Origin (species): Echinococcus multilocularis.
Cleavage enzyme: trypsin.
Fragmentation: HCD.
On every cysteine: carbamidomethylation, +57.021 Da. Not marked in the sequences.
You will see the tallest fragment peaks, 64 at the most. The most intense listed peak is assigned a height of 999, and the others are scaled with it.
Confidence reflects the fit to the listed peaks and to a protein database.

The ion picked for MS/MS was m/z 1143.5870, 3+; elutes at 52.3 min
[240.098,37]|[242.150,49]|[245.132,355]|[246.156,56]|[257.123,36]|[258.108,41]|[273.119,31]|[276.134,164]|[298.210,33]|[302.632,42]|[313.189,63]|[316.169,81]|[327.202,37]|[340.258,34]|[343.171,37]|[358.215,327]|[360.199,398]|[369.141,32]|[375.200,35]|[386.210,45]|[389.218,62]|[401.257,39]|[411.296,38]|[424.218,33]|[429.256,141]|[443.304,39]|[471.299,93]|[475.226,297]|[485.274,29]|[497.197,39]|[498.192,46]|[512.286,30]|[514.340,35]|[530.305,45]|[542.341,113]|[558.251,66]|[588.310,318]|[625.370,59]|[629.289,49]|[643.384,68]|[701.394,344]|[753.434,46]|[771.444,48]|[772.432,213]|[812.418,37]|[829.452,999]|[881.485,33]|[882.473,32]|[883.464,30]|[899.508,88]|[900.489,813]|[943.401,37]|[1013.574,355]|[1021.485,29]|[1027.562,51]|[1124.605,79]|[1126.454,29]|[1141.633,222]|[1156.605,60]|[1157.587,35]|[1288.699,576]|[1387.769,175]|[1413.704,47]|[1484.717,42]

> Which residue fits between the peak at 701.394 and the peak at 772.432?
The gap comes to 71.038. The residue that fits is alanine (A), residue mass 71.037.

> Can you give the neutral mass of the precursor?
3427.739 Da. Working: subtract the proton mass 1.00728 from the m/z, then multiply by 3.

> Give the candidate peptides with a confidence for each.
MLILATQQQEQEAGDGTNLVFQLAGALLDNAR
Probability: 0.99
Alternative assignments: n/a

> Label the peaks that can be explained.
240.098 = int(QE-H2O), 242.150 = int(QL), 245.132 = b2+, 246.156 = y2+, 257.123 = int(QQ), 258.108 = int(QE), 273.119 = int(GTN), 276.134 = int(FQ), 298.210 = int(ILA), 313.189 = int(QLA), 327.202 = int(NLV), 340.258 = int(LIL), 343.171 = y3-NH3+, 358.215 = b3+, 360.199 = y3+, 375.200 = int(VFQ), 389.218 = int(FQL), 411.296 = int(LILA), 443.304 = a4+, 471.299 = b4+, 475.226 = y4+, 514.340 = a5+, 542.341 = b5+, 588.310 = y5+, 625.370 = b6-H2O+, 643.384 = b6+, 701.394 = y6+, 753.434 = b7-H2O+, 771.444 = b7+, 772.432 = y7+, 812.418 = y8-NH3+, 829.452 = y8+, 881.485 = b8-H2O+, 882.473 = b8-NH3+, 883.464 = y9-NH3+, 899.508 = b8+, 900.489 = y9+, 1013.574 = y10+, 1027.562 = b9+, 1124.605 = y11-NH3+, 1141.633 = y11+, 1156.605 = b10+, 1288.699 = y12+, 1387.769 = y13+, 1413.704 = b12+